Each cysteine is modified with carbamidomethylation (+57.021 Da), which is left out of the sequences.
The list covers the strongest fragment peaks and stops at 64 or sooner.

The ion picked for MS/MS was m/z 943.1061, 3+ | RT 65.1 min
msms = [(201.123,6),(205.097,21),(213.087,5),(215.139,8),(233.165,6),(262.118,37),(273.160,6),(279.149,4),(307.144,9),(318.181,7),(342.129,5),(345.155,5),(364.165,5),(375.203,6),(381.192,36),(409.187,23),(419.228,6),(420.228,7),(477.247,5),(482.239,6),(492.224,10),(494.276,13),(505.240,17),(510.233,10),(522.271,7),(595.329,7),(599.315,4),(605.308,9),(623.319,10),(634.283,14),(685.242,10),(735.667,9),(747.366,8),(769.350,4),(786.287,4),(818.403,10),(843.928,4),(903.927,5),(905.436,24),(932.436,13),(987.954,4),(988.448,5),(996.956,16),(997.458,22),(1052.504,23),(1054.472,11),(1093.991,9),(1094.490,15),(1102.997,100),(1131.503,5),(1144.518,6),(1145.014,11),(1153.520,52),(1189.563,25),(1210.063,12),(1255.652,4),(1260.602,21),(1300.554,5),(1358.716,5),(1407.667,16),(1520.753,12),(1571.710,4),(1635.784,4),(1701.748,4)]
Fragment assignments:
| m/z | ion |
|---|---|
| 505.240 | y5 |
| 634.283 | y6 |
| 747.366 | y7 |
| 818.403 | y8 |
| 905.436 | y9 |
| 1052.504 | y10 |
| 1189.563 | y11 |
| 1260.602 | y12 |
| 1407.667 | y13 |
| 1520.753 | y14 |
| 1635.784 | y15 |
| 903.927 | y17^2 |
| 932.436 | y18^2 |
| 996.956 | y19^2 |
| 1054.472 | y20^2 |
| 1102.997 | y21^2 |
| 1153.520 | y22^2 |
| 1210.063 | y23^2 |
| 205.097 | b2 |
| 262.118 | b3 |
| 409.187 | b4 |
| 522.271 | b5 |
| 623.319 | b6 |
| 987.954 | y19-H2O^2 |
| 988.448 | y19-NH3^2 |
| 1093.991 | y21-H2O^2 |
| 1094.490 | y21-NH3^2 |
| 1144.518 | y22-H2O^2 |
| 1145.014 | y22-NH3^2 |
| 605.308 | b6-H2O |
| 381.192 | a4 |
| 494.276 | a5 |
| 213.087 | int(PD) |
| 215.139 | int(IT) |
| 318.181 | int(GFI) |
| 342.129 | int(PDE) |
| 419.228 | int(GFIT) |
| 997.458 | y19^2+i |
Call: GFGFITPDEGGNDLFAHFSAIEGN(-17.03)GFK - medium

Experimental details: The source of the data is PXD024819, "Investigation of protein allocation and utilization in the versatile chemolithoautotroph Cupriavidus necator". Source species: Cupriavidus necator H16. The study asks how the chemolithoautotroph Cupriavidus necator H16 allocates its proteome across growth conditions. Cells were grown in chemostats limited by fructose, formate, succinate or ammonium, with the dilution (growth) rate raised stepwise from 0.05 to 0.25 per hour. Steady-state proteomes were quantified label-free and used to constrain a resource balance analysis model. Sample details: strain: H16 (DSM 428); genome: GCA_000009285.2; material: whole cells; setting: chemostat steady state; medium: minimal medium, ammonium limitation (fructose carbon source); dilution rate: 0.20 per hour. The proteins underwent trypsin digestion. Setup: Q Exactive HF, HCD.